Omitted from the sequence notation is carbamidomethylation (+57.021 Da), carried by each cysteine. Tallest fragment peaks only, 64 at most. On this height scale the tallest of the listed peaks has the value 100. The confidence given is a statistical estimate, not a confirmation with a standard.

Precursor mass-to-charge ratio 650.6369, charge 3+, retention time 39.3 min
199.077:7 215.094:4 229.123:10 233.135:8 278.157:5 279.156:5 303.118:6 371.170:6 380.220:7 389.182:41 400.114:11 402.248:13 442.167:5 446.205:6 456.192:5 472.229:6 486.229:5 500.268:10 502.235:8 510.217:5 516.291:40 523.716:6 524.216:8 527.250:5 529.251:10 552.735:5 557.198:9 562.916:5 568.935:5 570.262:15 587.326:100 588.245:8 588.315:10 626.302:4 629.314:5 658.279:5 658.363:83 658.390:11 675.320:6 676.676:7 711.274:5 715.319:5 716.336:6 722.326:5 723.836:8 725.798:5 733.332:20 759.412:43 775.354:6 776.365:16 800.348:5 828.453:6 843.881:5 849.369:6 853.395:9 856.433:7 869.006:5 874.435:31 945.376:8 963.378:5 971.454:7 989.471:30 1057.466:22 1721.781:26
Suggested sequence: VEPYQGTWDDTAANNIR (near certain)
Modified residues: none
Monoisotopic mass: 1948.8915 Da
Error: -1.4 ppm
Bonds covered: 9 of 16
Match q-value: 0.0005
Measured neutral mass: 1948.889 Da
Residues whose order the peaks leave open: V1-E2, P3-T7, N15-R17
Assignments:
199.077 7 unassigned
215.094 4 unassigned
229.123 10 unassigned
233.135 8 unassigned
278.157 5 unassigned
279.156 5 unassigned
303.118 6 unassigned
371.170 6 AANN internal
380.220 7 unassigned
389.182 41 PYQ internal
400.114 11 unassigned
402.248 13 y3
442.167 5 unassigned
446.205 6 PYQG internal
456.192 5 unassigned
472.229 6 unassigned
486.229 5 y9-H2O²⁺
500.268 10 unassigned
502.235 8 unassigned
510.217 5 unassigned
516.291 40 y4
523.716 6 unassigned
524.216 8 unassigned
527.250 5 unassigned
529.251 10 unassigned
552.735 5 unassigned
557.198 9 unassigned
562.916 5 unassigned
568.935 5 unassigned
570.262 15 unassigned
587.326 100 y5
588.245 8 unassigned
588.315 10 unassigned
626.302 4 unassigned
629.314 5 unassigned
658.279 5 unassigned
658.363 83 y6
658.390 11 unassigned
675.320 6 unassigned
676.676 7 unassigned
711.274 5 unassigned
715.319 5 unassigned
716.336 6 unassigned
722.326 5 y13-H2O²⁺
723.836 8 unassigned
725.798 5 unassigned
733.332 20 PYQGTW internal
759.412 43 y7
775.354 6 b7
776.365 16 unassigned
800.348 5 unassigned
828.453 6 unassigned
843.881 5 unassigned
849.369 6 unassigned
853.395 9 unassigned
856.433 7 y8-H2O
869.006 5 unassigned
874.435 31 y8
945.376 8 unassigned
963.378 5 unassigned
971.454 7 y9-H2O
989.471 30 y9
1057.466 22 unassigned
1721.781 26 y15

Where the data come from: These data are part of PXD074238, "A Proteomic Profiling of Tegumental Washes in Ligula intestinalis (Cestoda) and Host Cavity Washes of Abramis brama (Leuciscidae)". The proteins were cleaved with trypsin. Data were collected on timsTOF Pro.